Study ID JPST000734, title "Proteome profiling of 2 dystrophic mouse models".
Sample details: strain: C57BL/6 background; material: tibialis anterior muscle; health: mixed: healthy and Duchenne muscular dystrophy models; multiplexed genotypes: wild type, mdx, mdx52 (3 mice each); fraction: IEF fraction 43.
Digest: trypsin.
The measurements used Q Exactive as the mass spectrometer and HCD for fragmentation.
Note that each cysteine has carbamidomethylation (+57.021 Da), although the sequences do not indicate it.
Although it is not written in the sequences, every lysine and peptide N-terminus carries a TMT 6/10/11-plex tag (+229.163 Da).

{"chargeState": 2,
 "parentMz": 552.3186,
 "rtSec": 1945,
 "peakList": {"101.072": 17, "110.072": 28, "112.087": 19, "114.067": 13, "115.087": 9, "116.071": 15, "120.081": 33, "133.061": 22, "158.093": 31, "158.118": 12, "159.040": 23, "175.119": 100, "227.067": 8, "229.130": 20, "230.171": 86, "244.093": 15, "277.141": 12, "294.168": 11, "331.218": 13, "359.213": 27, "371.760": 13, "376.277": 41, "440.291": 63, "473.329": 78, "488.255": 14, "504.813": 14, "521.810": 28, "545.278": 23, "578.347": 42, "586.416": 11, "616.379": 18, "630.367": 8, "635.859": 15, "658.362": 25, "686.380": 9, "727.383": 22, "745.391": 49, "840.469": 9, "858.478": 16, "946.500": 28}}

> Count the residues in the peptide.
The peptide has 8 residues.

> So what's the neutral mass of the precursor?
Multiplying (m/z − 1.00728) by 2 gives a neutral mass of 1102.623 Da.

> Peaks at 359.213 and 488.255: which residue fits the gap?
Observed difference: 129.042. Matching residue: glutamate (E). Residue mass: 129.043.

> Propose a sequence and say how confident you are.
EEGLSLAR - 0.99

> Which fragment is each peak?
imm. R-NH3 (112.09), y1-NH3 (158.09), y1 (175.12), y2-NH3 (229.13), cleaved tag (230.17), a1 (331.22), b1 (359.21), b2 (488.26), b3 (545.28), y6 (616.38), a4 (630.37), b4 (658.36), b5-H2O (727.38), b5 (745.39), b6-H2O (840.47), b6 (858.48)

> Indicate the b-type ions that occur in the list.
b1, b2, b3, b4, b5 and b6.

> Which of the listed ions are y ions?
y1 and y6.